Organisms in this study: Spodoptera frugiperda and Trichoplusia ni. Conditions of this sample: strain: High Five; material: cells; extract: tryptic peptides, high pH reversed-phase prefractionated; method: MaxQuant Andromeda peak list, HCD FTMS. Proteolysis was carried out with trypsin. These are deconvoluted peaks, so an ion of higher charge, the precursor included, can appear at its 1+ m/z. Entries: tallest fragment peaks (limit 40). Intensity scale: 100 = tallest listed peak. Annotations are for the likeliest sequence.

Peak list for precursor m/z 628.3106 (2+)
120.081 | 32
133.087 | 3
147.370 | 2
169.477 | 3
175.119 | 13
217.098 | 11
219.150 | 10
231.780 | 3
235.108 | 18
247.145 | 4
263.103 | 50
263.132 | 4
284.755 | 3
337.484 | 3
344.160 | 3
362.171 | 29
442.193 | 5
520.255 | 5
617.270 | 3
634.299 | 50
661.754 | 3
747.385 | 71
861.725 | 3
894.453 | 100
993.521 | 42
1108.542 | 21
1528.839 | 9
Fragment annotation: 120.081 (immonium F), 175.119 (y1), 219.150 (int(VF-28)), 235.108 (a2), 247.145 (int(VF)), 263.103 (b2), 344.160 (b3-18), 362.171 (b3), 520.255 (y4), 617.270 (y5-17), 634.299 (y5), 747.385 (y6), 894.453 (y7), 993.521 (y8), 1108.542 (y9)
Call: FDVFINMVDR
ID confidence: 99%
Molecular formula: C57H86N14O16S
Theoretical neutral mass: 1254.6067 Da
Precursor mass error: -0.0 ppm
Matched intensity: 89%
Backbone bonds with an ion: 7 of 9
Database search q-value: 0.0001
From protein: 60 kDa SS-A/Ro ribonucleoprotein homolog (LOC113494479, A0A7E5VK22)
Location: 528-537
Organism: Trichoplusia ni
Measured neutral mass: 1254.607 Da
Order not shown by the fragments: M7-D9